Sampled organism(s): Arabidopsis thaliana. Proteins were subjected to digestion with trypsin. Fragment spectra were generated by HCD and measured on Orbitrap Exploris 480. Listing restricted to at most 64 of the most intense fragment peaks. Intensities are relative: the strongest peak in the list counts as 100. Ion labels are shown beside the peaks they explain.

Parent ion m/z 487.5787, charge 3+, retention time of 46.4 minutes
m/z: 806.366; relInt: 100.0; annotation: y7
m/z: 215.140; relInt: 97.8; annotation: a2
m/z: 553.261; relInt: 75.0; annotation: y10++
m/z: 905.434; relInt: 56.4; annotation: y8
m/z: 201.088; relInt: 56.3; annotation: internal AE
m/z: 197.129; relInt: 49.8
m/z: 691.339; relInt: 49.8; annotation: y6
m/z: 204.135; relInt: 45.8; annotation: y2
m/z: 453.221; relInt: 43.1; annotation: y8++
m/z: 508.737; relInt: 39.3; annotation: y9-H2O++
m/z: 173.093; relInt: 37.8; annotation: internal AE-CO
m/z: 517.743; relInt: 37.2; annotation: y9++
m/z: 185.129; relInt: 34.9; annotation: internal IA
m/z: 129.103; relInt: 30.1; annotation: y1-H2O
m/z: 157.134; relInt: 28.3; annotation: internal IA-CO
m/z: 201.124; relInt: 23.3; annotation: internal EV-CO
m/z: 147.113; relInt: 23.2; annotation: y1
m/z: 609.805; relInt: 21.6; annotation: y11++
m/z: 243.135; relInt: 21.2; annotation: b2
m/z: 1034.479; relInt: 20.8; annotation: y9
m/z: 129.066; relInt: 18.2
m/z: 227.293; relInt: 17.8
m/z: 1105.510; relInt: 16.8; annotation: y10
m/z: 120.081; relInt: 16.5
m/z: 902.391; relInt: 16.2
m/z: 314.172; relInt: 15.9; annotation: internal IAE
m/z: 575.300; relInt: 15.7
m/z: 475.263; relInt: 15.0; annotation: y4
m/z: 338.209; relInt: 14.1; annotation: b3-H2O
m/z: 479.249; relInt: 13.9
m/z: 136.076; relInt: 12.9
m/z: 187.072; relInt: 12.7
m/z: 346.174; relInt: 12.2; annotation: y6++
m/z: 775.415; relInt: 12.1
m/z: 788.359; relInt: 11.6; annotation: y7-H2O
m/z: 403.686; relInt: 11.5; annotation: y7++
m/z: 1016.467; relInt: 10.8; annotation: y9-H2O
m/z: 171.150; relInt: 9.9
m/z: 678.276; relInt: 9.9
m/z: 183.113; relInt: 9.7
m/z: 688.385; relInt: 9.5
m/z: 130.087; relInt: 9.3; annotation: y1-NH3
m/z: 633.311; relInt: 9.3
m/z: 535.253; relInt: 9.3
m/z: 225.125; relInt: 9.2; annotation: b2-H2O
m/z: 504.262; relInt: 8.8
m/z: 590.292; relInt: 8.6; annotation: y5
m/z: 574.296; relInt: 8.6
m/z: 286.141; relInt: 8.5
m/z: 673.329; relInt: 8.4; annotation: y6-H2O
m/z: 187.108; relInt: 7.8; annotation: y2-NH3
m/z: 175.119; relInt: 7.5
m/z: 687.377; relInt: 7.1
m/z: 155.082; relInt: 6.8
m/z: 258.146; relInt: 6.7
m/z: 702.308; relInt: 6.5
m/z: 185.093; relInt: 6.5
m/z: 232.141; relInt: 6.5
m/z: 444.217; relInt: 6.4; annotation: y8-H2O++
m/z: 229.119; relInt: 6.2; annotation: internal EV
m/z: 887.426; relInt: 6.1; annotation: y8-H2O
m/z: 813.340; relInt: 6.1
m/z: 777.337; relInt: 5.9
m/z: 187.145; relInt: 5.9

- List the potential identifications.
    EIIAEVDTDRDGK (99%)

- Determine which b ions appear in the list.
  b2.

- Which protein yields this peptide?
  Calcium-dependent protein kinase 3 (CPK3, Q42479), residues 493 to 505.